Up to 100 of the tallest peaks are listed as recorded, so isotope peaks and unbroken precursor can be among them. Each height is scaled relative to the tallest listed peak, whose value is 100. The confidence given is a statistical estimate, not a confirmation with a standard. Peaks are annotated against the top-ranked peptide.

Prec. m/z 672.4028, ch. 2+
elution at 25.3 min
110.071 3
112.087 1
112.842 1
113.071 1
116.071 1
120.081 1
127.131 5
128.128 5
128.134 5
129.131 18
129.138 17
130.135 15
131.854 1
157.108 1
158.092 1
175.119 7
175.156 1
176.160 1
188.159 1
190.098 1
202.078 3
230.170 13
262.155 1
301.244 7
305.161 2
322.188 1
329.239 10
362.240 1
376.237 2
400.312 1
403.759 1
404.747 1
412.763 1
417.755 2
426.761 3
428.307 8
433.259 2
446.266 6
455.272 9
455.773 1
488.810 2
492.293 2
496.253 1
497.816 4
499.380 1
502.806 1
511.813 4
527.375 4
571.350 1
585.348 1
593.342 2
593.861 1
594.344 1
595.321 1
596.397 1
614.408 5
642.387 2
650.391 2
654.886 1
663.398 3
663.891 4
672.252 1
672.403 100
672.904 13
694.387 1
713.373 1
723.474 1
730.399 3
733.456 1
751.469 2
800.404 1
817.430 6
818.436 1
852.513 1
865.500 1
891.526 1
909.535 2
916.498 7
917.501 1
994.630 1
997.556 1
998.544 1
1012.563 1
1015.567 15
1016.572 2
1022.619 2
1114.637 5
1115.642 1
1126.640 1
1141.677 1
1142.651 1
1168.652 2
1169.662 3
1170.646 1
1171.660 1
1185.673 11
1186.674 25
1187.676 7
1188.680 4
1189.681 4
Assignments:
  175.119 y1 +R
  322.188 y2 +F
  492.293 y4 +GI
  593.342 y5 +T
  730.399 y6 +H
  817.430 y7 +S
  916.498 y8 +V
  1015.567 y9 +V
  329.239 b1 +(+229.16)-V
  428.307 b2 +V
  527.375 b3 +V
  614.408 b4 +S
  751.469 b5 +H
  376.237 b5++
  852.513 b6 +T
  426.761 b6++
  909.535 b7 +G
  455.272 b7++
  1022.619 b8 +I
  511.813 b8++
  585.348 b9++ +F
  157.108 y1-H2O
  158.092 y1-NH3
  305.161 y2-NH3
  713.373 y6-NH3
  800.404 y7-NH3
  997.556 y9-H2O
  998.544 y9-NH3
  596.397 b4-H2O
  733.456 b5-H2O
  417.755 b6-H2O++
  891.526 b7-H2O
  446.266 b7-H2O++
  502.806 b8-H2O++
  301.244 a1
  400.312 a2
  499.380 a3
  723.474 a5
  994.630 a8
  663.398 precursor-H2O++
  663.891 precursor-NH3++
  672.403 precursor++
  110.071 imm H
  112.087 imm R-NH3
  120.081 imm F
  230.170 cleaved tag
  127.131 reporter ion
  128.128 reporter ion
  128.134 reporter ion
  129.131 reporter ion
  129.138 reporter ion
  130.135 reporter ion
  455.773 b7++ isotope
  594.344 y5 isotope
  672.904 precursor++ isotope
  818.436 y7 isotope
  917.501 y8 isotope
  1016.572 y9 isotope
Ranking:
1. (+229.16)-VVVSHTGIFR, 99%
Elemental formula: C59[13C]4H103N16[15N]O15; Monoisotopic mass: 1342.7924 Da; Intensity explained: 78%; Backbone bonds with an ion: 9 of 9; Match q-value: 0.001; Neutral mass: 1342.791 Da; Residues whose order the peaks leave open: none

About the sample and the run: The biological material was derived from Chryseobacterium sp. P567. Conditions of this sample: strain: WX1; material: cells; time: 24 h; medium: doxycycline degradation medium. The digesting enzyme was trypsin. Instrument and fragmentation method: Orbitrap Exploris 480, HCD.